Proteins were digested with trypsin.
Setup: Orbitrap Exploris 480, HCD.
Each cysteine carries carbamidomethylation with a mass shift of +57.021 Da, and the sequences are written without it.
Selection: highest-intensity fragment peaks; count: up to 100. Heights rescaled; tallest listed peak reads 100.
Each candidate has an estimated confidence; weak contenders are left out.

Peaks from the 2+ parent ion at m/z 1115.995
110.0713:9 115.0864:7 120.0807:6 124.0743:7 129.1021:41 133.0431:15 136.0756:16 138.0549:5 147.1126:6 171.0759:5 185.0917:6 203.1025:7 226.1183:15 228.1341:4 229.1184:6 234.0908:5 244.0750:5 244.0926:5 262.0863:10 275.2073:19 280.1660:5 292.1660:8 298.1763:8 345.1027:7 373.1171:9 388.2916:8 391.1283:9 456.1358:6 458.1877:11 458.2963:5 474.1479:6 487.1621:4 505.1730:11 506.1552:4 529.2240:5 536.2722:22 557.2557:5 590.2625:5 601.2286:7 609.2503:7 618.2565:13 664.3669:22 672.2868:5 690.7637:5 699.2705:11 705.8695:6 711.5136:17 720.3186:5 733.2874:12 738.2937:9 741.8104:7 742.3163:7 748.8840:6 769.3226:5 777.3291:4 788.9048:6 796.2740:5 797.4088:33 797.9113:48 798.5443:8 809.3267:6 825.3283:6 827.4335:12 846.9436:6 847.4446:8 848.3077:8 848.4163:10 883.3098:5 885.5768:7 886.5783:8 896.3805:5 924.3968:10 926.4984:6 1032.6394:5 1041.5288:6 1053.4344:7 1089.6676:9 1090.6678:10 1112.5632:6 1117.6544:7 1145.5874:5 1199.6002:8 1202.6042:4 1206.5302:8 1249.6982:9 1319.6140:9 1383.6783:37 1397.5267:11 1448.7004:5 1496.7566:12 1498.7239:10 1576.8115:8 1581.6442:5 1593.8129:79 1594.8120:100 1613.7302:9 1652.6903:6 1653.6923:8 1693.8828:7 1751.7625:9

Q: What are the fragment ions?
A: 133.0431 a1; 136.0756 imm. Y; 234.0908 a2; 244.0750 b2-H2O; 262.0863 b2; 280.1660 int PSL-H2O; 298.1763 int PSL; 373.1171 b3-H2O; 391.1283 b3; 458.1877 int NLDD; 487.1621 b4-H2O; 505.1730 b4; 536.2722 y5; 557.2557 int PSSADV; 590.2625 a5; 601.2286 b5-NH3; 618.2565 b5; 664.3669 y6; 733.2874 b6; 827.4335 y7; 848.3077 b7; 926.4984 y8; 1041.5288 y9; 1112.5632 y10; 1199.6002 y11; 1383.6783 y13; 1498.7239 y14; 1613.7302 y15

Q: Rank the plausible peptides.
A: CTENLDDPSSADVYKPSLGY
Confidence in the match: 99%

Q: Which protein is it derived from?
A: Cruciferin CRU4 (CRU4, P33522, Brassica napus), residues 287 to 306; the same sequence is also encoded elsewhere (other genes: 5).

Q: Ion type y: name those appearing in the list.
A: y5, y6, y7, y8, y9, y10, y11, y13, y14 and y15.

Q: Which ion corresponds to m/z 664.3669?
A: What appears at m/z 664.3669 is y6, namely the last 6 residues (KPSLGY), charge 1+.